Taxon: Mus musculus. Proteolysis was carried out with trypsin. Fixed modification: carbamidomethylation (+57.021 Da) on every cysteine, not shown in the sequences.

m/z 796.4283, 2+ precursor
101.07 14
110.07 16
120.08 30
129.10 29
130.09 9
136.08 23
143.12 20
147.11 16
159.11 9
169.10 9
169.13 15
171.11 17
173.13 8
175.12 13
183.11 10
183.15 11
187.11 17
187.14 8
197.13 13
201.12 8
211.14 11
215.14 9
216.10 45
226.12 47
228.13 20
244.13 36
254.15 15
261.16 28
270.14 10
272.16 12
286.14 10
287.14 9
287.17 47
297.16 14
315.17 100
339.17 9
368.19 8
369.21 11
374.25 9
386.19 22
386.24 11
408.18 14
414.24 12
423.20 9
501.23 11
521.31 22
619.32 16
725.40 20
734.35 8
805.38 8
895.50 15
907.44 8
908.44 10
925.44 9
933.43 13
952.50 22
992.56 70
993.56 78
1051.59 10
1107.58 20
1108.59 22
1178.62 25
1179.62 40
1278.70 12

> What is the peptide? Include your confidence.
VSGAVADPVAGFFINK [near certain, 99%]

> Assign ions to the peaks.
b4 315.17
y9 M+1 993.56
y9 992.56
a4 287.17
b3-H2O 226.12
int SGA 216.10
b3 244.13
immonium F 120.08
y1-H2O 129.10
y2 261.16
y11 1178.62
y4 521.31
y10 M+1 1108.59
y6 725.40
y10 1107.58
int IN 228.13
int AV-CO 143.12
b2 187.11
int AV 171.11
int PVAGFF 619.32
y1 147.11
y8 895.50
int PV-CO 169.13
b4-H2O 297.16
int PV 197.13
int VAD 286.14
b2-H2O 169.10
a2 159.11
int AGFF 423.20
y1-NH3 130.09

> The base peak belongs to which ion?
mz=315.17; ion=b4; description=the first 4 residues (VSGA), charge 1+